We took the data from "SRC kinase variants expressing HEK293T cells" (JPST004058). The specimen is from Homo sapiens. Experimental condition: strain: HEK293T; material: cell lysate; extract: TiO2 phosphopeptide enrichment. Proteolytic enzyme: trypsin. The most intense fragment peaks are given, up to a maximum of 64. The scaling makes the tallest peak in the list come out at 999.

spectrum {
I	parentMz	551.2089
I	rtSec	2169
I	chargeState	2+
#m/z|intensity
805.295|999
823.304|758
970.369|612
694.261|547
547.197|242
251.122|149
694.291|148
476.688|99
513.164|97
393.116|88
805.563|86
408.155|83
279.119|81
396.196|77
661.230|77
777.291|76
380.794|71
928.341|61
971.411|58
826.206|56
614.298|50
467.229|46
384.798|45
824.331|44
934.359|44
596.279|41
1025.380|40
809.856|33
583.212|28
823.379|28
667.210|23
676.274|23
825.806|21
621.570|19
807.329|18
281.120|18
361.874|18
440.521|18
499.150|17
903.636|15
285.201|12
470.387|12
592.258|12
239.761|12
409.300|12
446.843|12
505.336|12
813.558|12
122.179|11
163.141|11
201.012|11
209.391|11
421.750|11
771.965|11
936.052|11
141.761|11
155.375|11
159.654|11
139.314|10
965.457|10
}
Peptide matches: {"MFEFY[+79.9663]ER": 0.98}
Modified residues: phosphorylation on Y5
Molecular formula: C48H65N10O16PS
Theoretical neutral mass: 1100.4038 Da
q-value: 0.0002
From protein: NADH dehydrogenase [ubiquinone] iron-sulfur protein 2, mitochondrial (NDUFS2, O75306)
Precursor neutral mass: 1100.403 Da
Order not shown by the fragments: Y5-R7
Explained peaks:
y5-H2O	805.295
y5	823.304
y6	970.369
y4	694.261
y3	547.197
a2	251.122
y6-H2O(2+)	476.688
b3	408.155
b2	279.119